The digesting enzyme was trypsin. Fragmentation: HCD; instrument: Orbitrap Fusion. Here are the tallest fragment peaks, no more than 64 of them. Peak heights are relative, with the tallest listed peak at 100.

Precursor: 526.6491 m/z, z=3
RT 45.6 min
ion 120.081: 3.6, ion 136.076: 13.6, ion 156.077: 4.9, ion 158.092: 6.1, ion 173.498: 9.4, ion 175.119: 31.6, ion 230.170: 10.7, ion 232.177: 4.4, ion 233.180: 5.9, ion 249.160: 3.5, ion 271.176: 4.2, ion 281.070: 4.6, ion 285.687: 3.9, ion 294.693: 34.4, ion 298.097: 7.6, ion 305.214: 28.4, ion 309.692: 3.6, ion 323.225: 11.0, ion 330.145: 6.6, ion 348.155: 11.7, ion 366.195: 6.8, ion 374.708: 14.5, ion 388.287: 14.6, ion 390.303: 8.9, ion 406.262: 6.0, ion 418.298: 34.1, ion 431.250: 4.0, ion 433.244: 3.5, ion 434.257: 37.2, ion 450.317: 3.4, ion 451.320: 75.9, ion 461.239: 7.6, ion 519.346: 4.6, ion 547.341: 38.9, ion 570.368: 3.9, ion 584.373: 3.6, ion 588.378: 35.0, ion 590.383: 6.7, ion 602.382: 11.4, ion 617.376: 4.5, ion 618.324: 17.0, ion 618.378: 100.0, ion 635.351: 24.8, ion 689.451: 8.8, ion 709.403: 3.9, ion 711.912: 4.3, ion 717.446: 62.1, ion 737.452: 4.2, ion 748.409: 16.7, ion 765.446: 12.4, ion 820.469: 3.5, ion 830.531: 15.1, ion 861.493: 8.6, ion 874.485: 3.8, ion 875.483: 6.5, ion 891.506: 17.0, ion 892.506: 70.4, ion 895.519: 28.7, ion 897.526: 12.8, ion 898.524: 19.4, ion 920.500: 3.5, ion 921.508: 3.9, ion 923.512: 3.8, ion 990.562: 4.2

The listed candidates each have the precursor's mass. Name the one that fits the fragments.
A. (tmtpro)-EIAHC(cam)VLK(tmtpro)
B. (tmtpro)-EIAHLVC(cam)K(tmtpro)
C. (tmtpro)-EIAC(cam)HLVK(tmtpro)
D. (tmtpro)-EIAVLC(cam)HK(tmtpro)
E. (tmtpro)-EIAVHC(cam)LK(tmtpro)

D
Matched b and y ions by option: 4 for A, 4 for B, 4 for C, 13 for D and 7 for E.

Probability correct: 0.99
Peak identities:
y1	451.32
y2	588.38
y2^2	294.69
y3	748.41
y3^2	374.71
y4	861.49
y4^2	431.25
b1	434.26
b2	547.34
b3	618.38
b4	717.45
b5	830.53
b6	990.56
y2-18	570.37
y3-17^2	366.20
a1	406.26
a2	519.35
a3	590.38
a4	689.45
int. C(cam)H	298.10
whole tag	305.21